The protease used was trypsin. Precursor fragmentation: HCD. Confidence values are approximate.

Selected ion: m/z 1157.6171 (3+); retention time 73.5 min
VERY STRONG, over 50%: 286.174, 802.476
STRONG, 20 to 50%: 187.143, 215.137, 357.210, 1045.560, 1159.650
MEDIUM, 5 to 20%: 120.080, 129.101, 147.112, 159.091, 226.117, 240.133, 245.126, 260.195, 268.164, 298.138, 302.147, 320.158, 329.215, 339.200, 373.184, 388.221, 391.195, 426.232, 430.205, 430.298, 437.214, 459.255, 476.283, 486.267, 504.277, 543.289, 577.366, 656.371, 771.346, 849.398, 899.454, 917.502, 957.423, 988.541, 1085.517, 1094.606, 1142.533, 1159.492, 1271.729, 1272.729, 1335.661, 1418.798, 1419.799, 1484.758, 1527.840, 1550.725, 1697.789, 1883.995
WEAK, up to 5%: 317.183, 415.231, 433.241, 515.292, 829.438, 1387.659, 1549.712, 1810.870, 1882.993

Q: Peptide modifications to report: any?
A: Nope.

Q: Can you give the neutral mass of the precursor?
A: Mass (neutral) 3469.829 Da, computed as (m/z − 1.00728) × 3.

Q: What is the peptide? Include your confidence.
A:
1. TLAAFPAEKESEWKGPFYFILGADPQFGLIK | 90%

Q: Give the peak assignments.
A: 147.11: y1, 260.20: y2, 187.14: y3^2, 430.30: y4, 577.37: y5, 802.48: y7, 917.50: y8, 459.26: y8^2, 988.54: y9, 1045.56: y10, 1271.73: y12, 1418.80: y13, 1882.99: y17, 215.14: b2, 286.17: b3, 357.21: b4, 504.28: b5, 129.10: y1-H2O, 268.16: b3-H2O, 339.20: b4-H2O, 486.27: b5-H2O, 329.22: a4, 476.28: a5, 226.12: internal PQ, 245.13: internal FP, 298.14: internal PAE, 302.15: internal GPF, 373.18: internal PQF, 426.23: internal PAEK, 430.21: internal PQFG, 543.29: internal PQFGL, 656.37: internal PQFGLI, 120.08: Imm-F, 159.09: Imm-W, 1272.73: y12 iso1, 1419.80: y13 iso1, 1884.00: y17 iso1